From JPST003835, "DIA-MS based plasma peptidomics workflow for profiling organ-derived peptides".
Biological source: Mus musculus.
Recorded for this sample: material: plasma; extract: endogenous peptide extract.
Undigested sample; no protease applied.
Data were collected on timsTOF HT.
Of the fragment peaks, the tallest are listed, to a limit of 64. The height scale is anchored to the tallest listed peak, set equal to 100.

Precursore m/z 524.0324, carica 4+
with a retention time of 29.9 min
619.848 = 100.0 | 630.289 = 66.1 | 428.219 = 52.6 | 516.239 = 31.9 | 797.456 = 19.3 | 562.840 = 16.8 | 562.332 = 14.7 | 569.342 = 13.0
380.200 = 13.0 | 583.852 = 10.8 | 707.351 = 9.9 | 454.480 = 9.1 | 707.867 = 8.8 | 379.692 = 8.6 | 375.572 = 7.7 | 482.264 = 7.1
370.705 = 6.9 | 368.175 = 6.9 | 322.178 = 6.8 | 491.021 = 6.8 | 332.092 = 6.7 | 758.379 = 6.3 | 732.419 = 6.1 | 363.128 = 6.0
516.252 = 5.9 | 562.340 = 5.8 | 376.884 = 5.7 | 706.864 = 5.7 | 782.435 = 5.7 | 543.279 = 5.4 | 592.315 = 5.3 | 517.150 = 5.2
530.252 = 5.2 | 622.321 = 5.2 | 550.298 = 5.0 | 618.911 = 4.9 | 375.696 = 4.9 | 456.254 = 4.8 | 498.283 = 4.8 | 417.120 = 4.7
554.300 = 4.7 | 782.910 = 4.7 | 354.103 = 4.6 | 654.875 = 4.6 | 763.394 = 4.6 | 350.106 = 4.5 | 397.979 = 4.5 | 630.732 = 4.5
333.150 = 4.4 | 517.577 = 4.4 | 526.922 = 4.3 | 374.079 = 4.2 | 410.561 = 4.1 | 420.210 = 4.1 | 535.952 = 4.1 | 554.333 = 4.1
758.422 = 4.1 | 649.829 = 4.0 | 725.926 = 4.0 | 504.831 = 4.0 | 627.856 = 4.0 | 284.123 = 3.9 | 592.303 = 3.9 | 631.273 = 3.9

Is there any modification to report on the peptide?
Modifications to report: none.

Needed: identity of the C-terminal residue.
Aspartate, written D.

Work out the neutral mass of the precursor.
It is 2092.100 Da, since (m/z − 1.00728) × 4 gives that value.

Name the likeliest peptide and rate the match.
{"DIRALLDIGRDPKNPRED": "confident"}

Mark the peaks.
516.239 (y4) | 630.289 (y5) | 758.379 (y6) | 379.692 (y6^2) | 428.219 (y7^2) | 592.303 (y10^2) | 456.254 (b4) | 569.342 (b5) | 797.456 (b7) | 562.332 (b10^2) | 619.848 (b11^2) | 732.419 (b13^2)

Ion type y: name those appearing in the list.
y4, y5, y6, y7 and y10.